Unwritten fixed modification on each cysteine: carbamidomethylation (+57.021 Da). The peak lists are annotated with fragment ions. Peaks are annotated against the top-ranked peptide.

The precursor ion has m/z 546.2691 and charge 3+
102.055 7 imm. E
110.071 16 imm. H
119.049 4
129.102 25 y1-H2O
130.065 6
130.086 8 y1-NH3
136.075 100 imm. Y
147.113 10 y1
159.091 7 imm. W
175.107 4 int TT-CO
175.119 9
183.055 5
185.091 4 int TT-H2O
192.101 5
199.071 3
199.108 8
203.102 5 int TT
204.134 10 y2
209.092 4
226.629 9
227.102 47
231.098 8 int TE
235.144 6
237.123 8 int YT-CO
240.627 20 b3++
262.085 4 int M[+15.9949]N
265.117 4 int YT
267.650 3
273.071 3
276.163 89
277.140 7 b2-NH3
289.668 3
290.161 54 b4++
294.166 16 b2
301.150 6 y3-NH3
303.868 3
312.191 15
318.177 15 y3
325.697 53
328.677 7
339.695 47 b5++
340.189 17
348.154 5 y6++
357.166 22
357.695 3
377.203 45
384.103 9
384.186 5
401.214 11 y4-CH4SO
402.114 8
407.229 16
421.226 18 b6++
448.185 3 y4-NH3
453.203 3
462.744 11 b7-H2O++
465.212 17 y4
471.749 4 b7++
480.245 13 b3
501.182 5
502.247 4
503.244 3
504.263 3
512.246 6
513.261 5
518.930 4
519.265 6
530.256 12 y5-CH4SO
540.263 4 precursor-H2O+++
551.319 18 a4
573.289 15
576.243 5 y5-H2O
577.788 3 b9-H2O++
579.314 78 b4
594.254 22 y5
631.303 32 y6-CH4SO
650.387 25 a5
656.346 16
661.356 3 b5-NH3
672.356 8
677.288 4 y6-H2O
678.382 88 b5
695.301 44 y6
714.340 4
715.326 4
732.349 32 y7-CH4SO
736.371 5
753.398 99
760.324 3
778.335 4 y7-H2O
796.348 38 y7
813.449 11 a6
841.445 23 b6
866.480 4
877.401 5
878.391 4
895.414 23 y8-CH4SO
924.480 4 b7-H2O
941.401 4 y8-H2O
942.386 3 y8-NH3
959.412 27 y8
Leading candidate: HRWVVYTTEM[+15.9949]NGK
Conf.: 99%
Modifications: oxidation on M10; Formula: C72H109N21O21S; Mass error: +1.7 ppm; Matched intensity: 61%; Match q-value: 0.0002; From protein: NADH dehydrogenase [ubiquinone] 1 alpha subcomplex subunit 12 (NDUFA12, Q9UI09); Position in protein: 59-71; Species: Homo sapiens; Order not fixed by the main ion series: H1-R2

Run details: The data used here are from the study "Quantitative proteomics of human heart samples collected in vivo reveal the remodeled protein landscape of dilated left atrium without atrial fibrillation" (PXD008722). Taxonomy: Homo sapiens. Conditions of this sample: material: right atrium biopsy; clinical group: mitral valve regurgitation; fraction: 1. Digested with trypsin. Recorded with HCD fragmentation (instrument: Q Exactive).